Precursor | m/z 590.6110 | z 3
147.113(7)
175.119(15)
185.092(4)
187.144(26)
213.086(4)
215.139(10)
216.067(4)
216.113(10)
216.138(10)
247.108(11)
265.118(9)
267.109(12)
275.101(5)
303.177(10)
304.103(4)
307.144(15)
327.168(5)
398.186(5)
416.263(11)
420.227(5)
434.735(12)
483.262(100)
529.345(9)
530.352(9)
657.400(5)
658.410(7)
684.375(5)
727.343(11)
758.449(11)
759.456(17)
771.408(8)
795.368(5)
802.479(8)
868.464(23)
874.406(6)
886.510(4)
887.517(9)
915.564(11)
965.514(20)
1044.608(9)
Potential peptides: {"HRQC(+57.02)VNTFGSYIC(+57.02)K": "strong"}
PTMs: carbamidomethylation on C4 and carbamidomethylation on C13
Monoisotopic mass: 1768.8137 Da
Error: -1.5 ppm
Backbone bonds with an ion: 6 of 13
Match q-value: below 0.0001
Protein: Nephronectin (NPNT, A0AAA9SAW4)
Organism: Bos taurus
Neutral mass: 1768.811 Da
Peak identities:
mz,ion
147.113,y1 +K
307.144,y2 +C(+57.02)
420.227,y3 +I
727.343,y6 +GSY
874.406,y7 +F
795.368,b6
398.186,b6(2+)
Another precursor seems to contribute: EYQTQLIQR (2+, m/z 589.81): y1 175.119, y2 303.177, y3 416.263, y4 529.345, y5 657.400, y6 758.449, y7 886.510

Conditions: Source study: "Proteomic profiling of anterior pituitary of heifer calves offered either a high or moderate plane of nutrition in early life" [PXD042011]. Species sampled: Bos taurus. Conditions of this sample: material: anterior pituitary; time: 21 weeks of age. Protein digestion was performed with trypsin. MS/MS on Q Exactive HF, fragmentation by HCD.